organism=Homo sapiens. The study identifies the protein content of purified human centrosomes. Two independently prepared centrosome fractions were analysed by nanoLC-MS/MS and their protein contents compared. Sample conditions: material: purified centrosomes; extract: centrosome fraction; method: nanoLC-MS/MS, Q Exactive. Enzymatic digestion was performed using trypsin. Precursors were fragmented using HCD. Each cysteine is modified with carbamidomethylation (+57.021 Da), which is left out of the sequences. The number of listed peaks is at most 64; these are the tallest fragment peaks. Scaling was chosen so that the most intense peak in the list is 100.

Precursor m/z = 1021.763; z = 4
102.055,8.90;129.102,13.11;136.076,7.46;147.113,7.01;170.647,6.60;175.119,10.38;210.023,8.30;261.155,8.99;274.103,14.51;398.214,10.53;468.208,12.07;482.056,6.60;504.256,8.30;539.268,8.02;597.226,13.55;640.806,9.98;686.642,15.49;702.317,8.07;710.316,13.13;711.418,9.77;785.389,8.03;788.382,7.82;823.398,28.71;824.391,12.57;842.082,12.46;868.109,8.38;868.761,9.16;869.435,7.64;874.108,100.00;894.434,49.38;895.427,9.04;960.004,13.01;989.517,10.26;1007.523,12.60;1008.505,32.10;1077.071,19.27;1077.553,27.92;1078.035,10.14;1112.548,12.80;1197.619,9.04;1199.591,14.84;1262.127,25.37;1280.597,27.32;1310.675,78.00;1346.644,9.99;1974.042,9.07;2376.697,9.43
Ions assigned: 102.055 -> imm E, 129.102 -> y1-H2O, 147.113 -> y1, 261.155 -> y3, 274.103 -> int SEG, 398.214 -> y4, 468.208 -> int PPSGE, 504.256 -> b9++, 539.268 -> b10-NH3++, 597.226 -> b5, 640.806 -> b12++, 710.316 -> b6, 711.418 -> y7, 823.398 -> b7, 874.108 -> y24+++, 894.434 -> b8, 960.004 -> y17++, 989.517 -> b9-H2O, 1007.523 -> b9, 1077.071 -> y19++, 1262.127 -> y23++, 1280.597 -> b12, 1310.675 -> y24++
Putative peptide: DESHQILALSEGLAPPSGEPHPPRKEDEIQDISLHGGK
Match probability: 90%
Chemical formula: C176H279N51O61; Calculated mass: 4083.0297 Da; Explained intensity: 65%; Cleavages seen: 14 of 37; Protein match: Pericentrin (PCNT, O95613); Position in protein: 2401-2438; Protein's organism: Homo sapiens; Observed mass: 4083.023 Da